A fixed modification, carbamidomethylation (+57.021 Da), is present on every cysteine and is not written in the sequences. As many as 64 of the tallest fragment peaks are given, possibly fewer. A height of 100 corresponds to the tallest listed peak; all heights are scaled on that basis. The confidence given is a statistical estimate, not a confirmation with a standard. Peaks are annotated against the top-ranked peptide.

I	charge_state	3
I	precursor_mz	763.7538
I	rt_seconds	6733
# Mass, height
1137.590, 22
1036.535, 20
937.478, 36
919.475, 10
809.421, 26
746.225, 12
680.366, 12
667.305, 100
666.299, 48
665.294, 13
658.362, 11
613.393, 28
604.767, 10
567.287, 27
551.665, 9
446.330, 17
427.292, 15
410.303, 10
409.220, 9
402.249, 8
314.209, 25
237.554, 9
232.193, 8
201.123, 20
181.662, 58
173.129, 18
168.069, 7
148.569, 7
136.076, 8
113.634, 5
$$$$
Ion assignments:
| m/z | ion |
|---|---|
| 409.220 | y3 |
| 567.287 | y5 |
| 680.366 | y6 |
| 809.421 | y7 |
| 937.478 | y8 |
| 1036.535 | y9 |
| 1137.590 | y10 |
| 201.123 | b2 |
| 314.209 | b3 |
| 427.292 | b4 |
| 919.475 | y8-18 |
| 173.129 | a2 |
Possible sequences:
  TVLLIGDGAAQLTVQELGTFSR	0.90
Calculated mass: 2288.2376 Da
Precursor error: +0.9 ppm
Explained intensity: 39%
Bond coverage: 10 of 21
Protein: Alpha-keto-acid decarboxylase (kdc, P9WG37)
Taxon: Mycobacterium tuberculosis
Neutral mass: 2288.240 Da

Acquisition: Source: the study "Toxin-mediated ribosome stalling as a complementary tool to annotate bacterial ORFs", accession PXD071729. The analysed material came from Mycobacterium tuberculosis H37Rv. The proteins were cleaved with trypsin. Acquisition instrument: Orbitrap Eclipse.